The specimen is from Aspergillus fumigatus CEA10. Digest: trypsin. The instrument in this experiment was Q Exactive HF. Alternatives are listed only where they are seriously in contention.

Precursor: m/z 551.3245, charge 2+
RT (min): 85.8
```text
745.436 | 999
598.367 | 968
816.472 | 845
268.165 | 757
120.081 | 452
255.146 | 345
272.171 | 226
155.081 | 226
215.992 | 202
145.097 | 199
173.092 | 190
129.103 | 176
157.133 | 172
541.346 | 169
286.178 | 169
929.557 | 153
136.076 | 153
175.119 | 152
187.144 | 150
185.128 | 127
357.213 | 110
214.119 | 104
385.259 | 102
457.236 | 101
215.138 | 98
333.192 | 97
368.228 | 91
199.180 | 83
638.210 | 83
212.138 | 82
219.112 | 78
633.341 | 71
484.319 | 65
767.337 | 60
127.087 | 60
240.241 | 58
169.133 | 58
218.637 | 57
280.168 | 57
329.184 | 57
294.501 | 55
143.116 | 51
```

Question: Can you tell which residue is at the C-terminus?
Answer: Arginine, written R.

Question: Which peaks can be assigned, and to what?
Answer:
- y1 +R, 175.12
- y2 +P, 272.17
- y3 +L, 385.26
- y5 +GV, 541.35
- y6 +G, 598.37
- y7 +F, 745.44
- y8 +A, 816.47
- y9 +I, 929.56
- b2 +AT, 173.09
- b3 +I, 286.18
- b4 +A, 357.21
- y2-NH3, 255.15
- y3-NH3, 368.23
- b2-H2O, 155.08
- b3-H2O, 268.17
- a2, 145.10
- internal IA-CO, 157.13
- internal IA, 185.13
- internal TI-CO, 187.14
- internal GGV, 214.12
- internal TI, 215.14
- internal AF, 219.11
- imm F, 120.08

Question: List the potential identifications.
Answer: {"ATIAFGGVLPR": 0.99}

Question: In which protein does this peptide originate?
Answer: Histone H2A.Z (htz1, Q4WE68), residues 109 to 119.

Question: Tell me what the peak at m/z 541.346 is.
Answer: What appears at m/z 541.346 is y5, namely the last 5 residues (GVLPR), charge 1+.

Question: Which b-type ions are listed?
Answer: b2, b3 and b4.

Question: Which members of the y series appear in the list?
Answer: y1, y2, y3, y5, y6, y7, y8 and y9.